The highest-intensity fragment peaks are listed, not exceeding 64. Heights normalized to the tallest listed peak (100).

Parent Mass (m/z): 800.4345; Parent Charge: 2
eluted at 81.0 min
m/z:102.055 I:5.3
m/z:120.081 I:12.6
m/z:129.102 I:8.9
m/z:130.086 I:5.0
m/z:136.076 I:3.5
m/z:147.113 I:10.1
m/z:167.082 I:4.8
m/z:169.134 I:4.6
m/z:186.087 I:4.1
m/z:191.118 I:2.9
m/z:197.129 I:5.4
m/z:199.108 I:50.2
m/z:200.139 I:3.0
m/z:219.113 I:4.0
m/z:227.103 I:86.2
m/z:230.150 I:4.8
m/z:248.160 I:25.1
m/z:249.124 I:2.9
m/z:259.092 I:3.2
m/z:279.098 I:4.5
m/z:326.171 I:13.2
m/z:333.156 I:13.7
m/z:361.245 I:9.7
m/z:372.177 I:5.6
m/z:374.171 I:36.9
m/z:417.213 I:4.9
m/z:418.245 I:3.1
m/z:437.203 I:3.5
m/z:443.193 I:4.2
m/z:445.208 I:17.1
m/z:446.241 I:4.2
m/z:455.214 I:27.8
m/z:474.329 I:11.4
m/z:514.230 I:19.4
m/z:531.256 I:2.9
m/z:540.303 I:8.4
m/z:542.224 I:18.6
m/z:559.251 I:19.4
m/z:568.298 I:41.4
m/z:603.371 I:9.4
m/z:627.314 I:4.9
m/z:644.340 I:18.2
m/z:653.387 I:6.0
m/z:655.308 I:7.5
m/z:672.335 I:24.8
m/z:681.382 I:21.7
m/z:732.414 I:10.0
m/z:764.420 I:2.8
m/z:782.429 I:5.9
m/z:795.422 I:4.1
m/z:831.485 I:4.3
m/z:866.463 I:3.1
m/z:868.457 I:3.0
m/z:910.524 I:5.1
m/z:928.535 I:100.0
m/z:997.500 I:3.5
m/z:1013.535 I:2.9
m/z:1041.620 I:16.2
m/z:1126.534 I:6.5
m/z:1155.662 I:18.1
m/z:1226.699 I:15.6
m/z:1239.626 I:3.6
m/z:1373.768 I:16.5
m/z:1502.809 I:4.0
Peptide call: PEFANLPVEELITK
Confidence in the match: confident, 99%
Mods: none | Theoretical neutral mass: 1598.8556 Da | Share of listed intensity explained: 90% | Bond coverage: 13 of 13 | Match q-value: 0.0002 | Measured neutral mass: 1598.854 Da | Specificity: one end was not made by the enzyme | Order taken from the database: none
What each peak is: 147.113 y1, 248.160 y2, 361.245 y3, 474.329 y4, 603.371 y5, 732.414 y6, 831.485 y7, 928.535 y8, 1041.620 y9, 1155.662 y10, 1226.699 y11, 1373.768 y12, 1502.809 y13, 227.103 b2, 374.171 b3, 445.208 b4, 559.251 b5, 672.335 b6, 868.457 b8, 997.500 b9, 1126.534 b10, 1239.626 b11, 129.102 y1-H2O, 130.086 y1-NH3, 230.150 y2-H2O, 910.524 y8-H2O, 542.224 b5-NH3, 655.308 b6-NH3, 199.108 a2, 417.213 a4, 531.256 a5, 644.340 a6, 169.134 int(PV-CO), 186.087 int(AN), 191.118 int(FA-CO), 197.129 int(PV), 219.113 int(FA), 259.092 int(EE), 326.171 int(PVE), 333.156 int(FAN), 372.177 int(EEL), 446.241 int(FANL), 455.214 int(PVEE), 568.298 int(PVEEL), 681.382 int(PVEELI), 102.055 immonium E, 120.081 immonium F

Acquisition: Protease used: trypsin. Fragmentation was carried out by HCD.